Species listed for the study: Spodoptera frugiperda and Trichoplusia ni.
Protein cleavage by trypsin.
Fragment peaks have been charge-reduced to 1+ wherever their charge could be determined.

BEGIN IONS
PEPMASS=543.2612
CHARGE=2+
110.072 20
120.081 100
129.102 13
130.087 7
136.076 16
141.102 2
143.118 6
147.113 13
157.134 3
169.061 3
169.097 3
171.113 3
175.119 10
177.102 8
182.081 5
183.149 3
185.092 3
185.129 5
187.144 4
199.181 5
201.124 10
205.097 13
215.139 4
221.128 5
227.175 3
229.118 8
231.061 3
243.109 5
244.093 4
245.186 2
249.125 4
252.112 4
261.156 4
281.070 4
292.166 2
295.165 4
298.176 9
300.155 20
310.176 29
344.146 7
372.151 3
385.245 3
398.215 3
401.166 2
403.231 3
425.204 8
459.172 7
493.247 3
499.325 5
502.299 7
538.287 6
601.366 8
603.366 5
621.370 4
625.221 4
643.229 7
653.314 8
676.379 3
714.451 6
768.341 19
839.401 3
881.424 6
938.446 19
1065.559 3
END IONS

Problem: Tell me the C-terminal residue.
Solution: Residue: lysine (K).

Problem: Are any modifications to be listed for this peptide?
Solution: Nope.

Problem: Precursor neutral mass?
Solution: Take the m/z, subtract 1.00728, multiply what remains by 2, and you get 1084.508 Da.

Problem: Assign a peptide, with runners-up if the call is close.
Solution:
1. FGIDDLDYK - 0.99

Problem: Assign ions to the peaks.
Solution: immonium F at 120.08, y1-H2O at 129.10, y1-NH3 at 130.09, immonium Y at 136.08, int(GI-CO) at 143.12, y1 at 147.11, int(GI) at 171.11, a2 at 177.10, int(ID-CO) at 201.12, b2 at 205.10, int(ID) at 229.12, int(DD) at 231.06, y2-H2O at 292.17, y2 at 310.18, int(IDD) at 344.15, int(GIDD) at 401.17, y3 at 425.20, int(DDLD) at 459.17, y4 at 538.29, y5 at 653.31, y6 at 768.34, y7 at 881.42, y8 at 938.45

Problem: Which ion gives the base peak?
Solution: m/z 120.081 is due to immonium F, that is, the immonium ion of phenylalanine.

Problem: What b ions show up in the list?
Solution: b2.